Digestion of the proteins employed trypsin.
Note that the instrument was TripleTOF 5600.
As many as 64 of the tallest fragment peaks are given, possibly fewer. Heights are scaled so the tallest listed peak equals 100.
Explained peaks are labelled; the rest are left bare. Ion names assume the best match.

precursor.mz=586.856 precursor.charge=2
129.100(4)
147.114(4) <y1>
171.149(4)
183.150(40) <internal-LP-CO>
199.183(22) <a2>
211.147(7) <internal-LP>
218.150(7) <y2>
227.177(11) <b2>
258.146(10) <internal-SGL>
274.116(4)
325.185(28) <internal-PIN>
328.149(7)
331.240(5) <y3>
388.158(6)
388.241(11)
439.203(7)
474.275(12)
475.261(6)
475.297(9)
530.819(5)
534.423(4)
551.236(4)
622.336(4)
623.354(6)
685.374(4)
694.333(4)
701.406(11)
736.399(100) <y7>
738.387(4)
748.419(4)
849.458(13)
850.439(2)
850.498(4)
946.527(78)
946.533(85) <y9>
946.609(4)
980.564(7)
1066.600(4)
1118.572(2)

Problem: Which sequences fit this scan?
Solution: LLPINFSGLAK
Assignment confidence: 0.99

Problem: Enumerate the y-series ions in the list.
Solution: y1, y2, y3, y7 and y9.